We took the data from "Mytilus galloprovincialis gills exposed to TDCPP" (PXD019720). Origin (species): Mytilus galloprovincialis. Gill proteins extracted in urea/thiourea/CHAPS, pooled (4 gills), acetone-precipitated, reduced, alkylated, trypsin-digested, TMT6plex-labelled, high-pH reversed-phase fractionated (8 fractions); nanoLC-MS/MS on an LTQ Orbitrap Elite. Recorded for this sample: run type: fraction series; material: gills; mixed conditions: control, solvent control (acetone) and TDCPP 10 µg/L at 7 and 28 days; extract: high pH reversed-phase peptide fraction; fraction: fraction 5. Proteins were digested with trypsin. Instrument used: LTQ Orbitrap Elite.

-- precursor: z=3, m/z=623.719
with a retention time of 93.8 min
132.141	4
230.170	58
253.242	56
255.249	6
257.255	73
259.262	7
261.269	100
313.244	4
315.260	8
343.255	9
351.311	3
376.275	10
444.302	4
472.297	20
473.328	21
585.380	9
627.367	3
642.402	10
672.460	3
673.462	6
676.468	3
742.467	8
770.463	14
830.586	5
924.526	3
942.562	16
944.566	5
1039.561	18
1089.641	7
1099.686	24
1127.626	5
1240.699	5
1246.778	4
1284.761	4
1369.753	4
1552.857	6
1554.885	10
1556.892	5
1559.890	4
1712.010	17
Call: (tmt)-IEIGQPGDK(tmt)PK(tmt), probability 99%
PTMs: a TMT 6/10/11-plex tag on the N-terminus, a TMT 6/10/11-plex tag on K9 and a TMT 6/10/11-plex tag on K11 | Formula: C76[13C]12H148N17[15N]3O23 | Monoisotopic mass: 1868.1340 Da | Source protein: STE20-like kinase (MGAL_10B065022, A0A8B6CCH4) | Position in protein: 637-647
Interpreted peaks:
intact tag	230.170
a1	315.260
b1	343.255
y1	376.275
a2	444.302
b2	472.297
y2	473.328
b3	585.380
int(PGDK(tmt))	627.367
b4	642.402
a5	742.467
b5	770.463
y3	830.586
b7	924.526
b8	1039.561
y6	1099.686
y8	1284.761